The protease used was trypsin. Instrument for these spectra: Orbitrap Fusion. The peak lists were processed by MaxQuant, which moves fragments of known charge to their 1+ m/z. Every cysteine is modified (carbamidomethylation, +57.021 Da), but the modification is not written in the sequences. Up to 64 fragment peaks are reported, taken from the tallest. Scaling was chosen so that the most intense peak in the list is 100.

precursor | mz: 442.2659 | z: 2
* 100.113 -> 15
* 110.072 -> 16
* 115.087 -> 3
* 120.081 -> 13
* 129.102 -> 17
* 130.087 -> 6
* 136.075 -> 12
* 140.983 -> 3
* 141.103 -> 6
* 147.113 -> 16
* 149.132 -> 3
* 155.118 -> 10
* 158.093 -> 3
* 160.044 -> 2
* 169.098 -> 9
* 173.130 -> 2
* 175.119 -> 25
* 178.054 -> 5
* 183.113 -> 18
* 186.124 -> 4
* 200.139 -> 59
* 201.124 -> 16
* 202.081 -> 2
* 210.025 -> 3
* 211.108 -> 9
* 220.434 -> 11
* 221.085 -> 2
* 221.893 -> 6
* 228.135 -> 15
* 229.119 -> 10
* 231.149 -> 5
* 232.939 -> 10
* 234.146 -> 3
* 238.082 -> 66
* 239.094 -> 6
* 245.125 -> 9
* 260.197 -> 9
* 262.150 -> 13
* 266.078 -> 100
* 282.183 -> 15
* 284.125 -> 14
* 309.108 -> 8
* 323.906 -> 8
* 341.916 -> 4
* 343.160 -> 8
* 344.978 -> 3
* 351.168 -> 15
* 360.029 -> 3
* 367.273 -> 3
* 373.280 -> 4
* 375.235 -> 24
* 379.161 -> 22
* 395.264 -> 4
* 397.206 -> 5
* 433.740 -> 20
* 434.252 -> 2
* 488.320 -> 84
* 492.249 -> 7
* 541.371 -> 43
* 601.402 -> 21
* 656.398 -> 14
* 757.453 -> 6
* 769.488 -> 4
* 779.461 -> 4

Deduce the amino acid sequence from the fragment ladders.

Neutral mass 882.517 Da (precursor m/z 442.2659, 2+).

y series, read from the C-terminus, beginning at water plus a proton (19.018):
y1 147.113: +128.095 = K
y2 260.197: +113.084 = L/I
y3 373.280: +113.083 = L/I
y5 541.371: +168.091 = a gap that fits A + P (order open)
y6 656.398: +115.027 = D
y7 769.488: +113.090 = L/I
Final y -> MH+: 114.04 = N

The b series is read from the N-terminus and starts from a proton (1.007):
b2 228.135: +227.128 = a gap that fits A + R, or L/I + N, or Q + V (order open)
b3 343.160: +115.025 = D

Combined: NLD[168.091 Da]LLK. These steps give only the mass of each gap. Each L may be isoleucine.

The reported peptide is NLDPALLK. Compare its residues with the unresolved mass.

168.091: PA, 168.090 by calculation
Total: 882.517 Da calculated, 882.517 Da from the precursor.

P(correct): 99%
Fragment annotation: y1-H2O (129.102) | y1-NH3 (130.087) | y1 (147.113) | a2 (200.139) | b2-NH3 (211.108) | b2 (228.135) | y2 (260.197) | internal-PAL (282.183) | internal-DPA (284.125) | b3 (343.160) | y3 (373.280) | internal-PALL (395.264) | internal-LDPA (397.206) | y5 (541.371) | y6 (656.398) | y7 (769.488)